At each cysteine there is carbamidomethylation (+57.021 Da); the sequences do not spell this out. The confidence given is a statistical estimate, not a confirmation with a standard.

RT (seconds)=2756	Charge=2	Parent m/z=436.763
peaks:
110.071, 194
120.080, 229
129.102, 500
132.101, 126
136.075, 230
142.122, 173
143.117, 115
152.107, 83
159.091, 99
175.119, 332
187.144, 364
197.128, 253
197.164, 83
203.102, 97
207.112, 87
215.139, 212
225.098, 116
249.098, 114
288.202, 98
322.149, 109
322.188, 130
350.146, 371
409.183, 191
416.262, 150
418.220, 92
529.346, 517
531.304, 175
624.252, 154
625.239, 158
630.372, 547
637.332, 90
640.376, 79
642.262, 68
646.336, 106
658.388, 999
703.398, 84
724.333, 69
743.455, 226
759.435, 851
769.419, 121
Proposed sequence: LTELQLR
P(correct): 0.99
Other contenders: none found
Intensity explained: 44%; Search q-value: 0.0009; Residues the ladder does not order: none
Peak assignments: y1+ (175.119), a2+ (187.144), b2-H2O+ (197.128), b2+ (215.139), y2+ (288.202), y3+ (416.262), y4+ (529.346), y5-H2O+ (640.376), y5+ (658.388), y6+ (759.435)
Another precursor seems to contribute: KIVLWGR [z=2] - y3+ (418.220), y4+ (531.304), y5+ (630.372), y6+ (743.455)

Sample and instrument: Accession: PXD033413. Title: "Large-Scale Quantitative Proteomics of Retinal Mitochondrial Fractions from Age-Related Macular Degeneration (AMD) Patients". The sample was obtained from Homo sapiens. Recorded for this sample: material: retinal pigment epithelium, organelle-enriched fraction; clinical group: no AMD (Minnesota Grading System stage 1). Proteins were subjected to digestion with trypsin. MS instrument: Orbitrap Fusion Lumos.